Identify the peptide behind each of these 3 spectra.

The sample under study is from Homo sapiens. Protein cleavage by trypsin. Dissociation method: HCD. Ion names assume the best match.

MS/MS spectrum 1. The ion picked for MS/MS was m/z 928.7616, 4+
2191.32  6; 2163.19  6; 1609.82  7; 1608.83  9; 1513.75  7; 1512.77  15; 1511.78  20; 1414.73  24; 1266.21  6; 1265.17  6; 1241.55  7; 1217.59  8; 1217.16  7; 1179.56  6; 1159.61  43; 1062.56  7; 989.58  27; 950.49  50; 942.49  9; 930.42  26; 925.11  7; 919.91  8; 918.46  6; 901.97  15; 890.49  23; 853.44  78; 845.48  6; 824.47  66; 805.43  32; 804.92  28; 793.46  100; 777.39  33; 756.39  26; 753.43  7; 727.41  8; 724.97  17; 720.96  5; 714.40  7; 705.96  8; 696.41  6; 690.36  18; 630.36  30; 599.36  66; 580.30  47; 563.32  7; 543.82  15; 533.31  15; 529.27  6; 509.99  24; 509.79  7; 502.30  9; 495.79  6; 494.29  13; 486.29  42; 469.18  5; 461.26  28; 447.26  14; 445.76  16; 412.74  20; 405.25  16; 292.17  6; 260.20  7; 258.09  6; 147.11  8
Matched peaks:
- y5, 563.32
- y10, 1062.56
- y11 +P, 1159.61
- y11(2+), 580.30
- y14 +PSA, 1414.73
- y15 +P, 1511.78
- y15(2+), 756.39
- y16 +P, 1608.83
- y16(2+), 804.92
- y17(2+) +P, 853.44
- y18(2+) +P, 901.97
- y19(2+) +P, 950.49
- y26(2+), 1265.17
- b10, 989.58
- int. PPP, 292.17
- int. PPPL, 405.25
- int. PPPPL, 502.30
- int. PPPLGA, 533.31
- int. PPPPPL, 599.36
- y16(2+)+i, 805.43
Best hit: PVPPPPPPPLPPPPPPLGAPPPPPPSAPPVSTDTSSLR, probability 0.90
Mods: none
Chemical formula: C176H271N41O47
Intensity explained: 44%
Species: Homo sapiens

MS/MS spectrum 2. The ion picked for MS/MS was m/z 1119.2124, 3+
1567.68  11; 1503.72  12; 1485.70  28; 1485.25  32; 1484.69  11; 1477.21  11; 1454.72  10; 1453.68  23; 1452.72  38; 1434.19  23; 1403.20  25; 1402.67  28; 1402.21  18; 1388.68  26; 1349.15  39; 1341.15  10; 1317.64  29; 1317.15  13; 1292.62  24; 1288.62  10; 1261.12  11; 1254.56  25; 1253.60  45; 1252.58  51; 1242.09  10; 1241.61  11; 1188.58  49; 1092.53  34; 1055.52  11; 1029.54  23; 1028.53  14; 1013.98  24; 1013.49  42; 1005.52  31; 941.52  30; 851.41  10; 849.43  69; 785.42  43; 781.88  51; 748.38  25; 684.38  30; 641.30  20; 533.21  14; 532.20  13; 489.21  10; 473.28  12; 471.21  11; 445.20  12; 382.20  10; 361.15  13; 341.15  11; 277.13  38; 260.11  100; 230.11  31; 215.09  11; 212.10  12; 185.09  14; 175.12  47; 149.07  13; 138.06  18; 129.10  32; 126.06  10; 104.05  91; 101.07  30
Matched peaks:
- y1 +R, 175.12
- y4 +NLA, 473.28
- y7 +GAM(ox), 748.38
- y8 +T, 849.43
- y10 +GV, 1005.52
- y11 +S, 1092.53
- y12 +C(cam), 1252.58
- y14 +TV, 1452.72
- y20(2+), 1013.49
- y24(2+), 1241.61
- y26(2+) +NT, 1349.15
- y28(2+) +GL, 1434.19
- b3 +GAM, 260.11
- b5 +QT, 489.21
- y7-64, 684.38
- y10-64, 941.52
- y12-64, 1188.58
- y15-64, 1503.72
- y26-64(2+), 1317.15
- b5-18, 471.21
- b7-18, 641.30
- b15-18, 1484.69
- b15-17, 1485.70
- a2, 101.07
- int. QT-18, 212.10
- int. QT, 230.11
- int. MQT, 361.15
- imm(M), 104.05
- y26-64(2+)+i, 1317.64
Best hit: GAMQTGLNTTQNIATGTKDTVC(cam)SGVTGAM(ox)NLAR, probability 0.90
Mods: carbamidomethylation on C22 and oxidation on M29
Chemical formula: C134H231N43O51S3
Intensity explained: 58%
Species: Homo sapiens

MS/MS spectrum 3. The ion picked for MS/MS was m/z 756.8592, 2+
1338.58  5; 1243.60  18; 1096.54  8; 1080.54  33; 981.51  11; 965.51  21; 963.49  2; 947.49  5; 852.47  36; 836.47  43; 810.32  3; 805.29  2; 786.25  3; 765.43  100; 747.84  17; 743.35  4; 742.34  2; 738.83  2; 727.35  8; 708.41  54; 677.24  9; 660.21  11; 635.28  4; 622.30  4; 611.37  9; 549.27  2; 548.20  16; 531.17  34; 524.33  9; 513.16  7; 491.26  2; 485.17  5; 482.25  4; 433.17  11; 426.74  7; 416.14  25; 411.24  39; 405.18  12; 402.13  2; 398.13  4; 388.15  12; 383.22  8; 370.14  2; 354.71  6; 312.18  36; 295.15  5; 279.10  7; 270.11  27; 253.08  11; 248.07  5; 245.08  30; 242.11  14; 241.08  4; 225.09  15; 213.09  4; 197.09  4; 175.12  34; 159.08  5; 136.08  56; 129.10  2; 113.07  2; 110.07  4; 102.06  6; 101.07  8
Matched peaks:
- y1 +R, 175.12
- y2 +H, 312.18
- y3 +V, 411.24
- y4 +I, 524.33
- y5 +S, 611.37
- y6 +P, 708.41
- y6(2+), 354.71
- y7 +G, 765.43
- y7(2+), 383.22
- y8 +A, 836.47
- y9 +E, 965.51
- y10 +D, 1080.54
- y11 +Y, 1243.60
- y11(2+), 622.30
- b2 +(carb)-PE, 270.11
- b3 +Y, 433.17
- b4 +D, 548.20
- b5 +E, 677.24
- y2-17, 295.15
- y9-18, 947.49
- a1, 113.07
- a2, 242.11
- a3, 405.18
- parent-18(2+), 747.84
- int. DE, 245.08
- int. YD, 279.10
- imm(E), 102.06
- imm(H), 110.07
- imm(Y), 136.08
Best hit: (carb)-PEYDEAGPSIVHR, probability 0.99
Mods: carbamylation on the N-terminus
Chemical formula: C65H97N19O23
Intensity explained: 71%
Species: Homo sapiens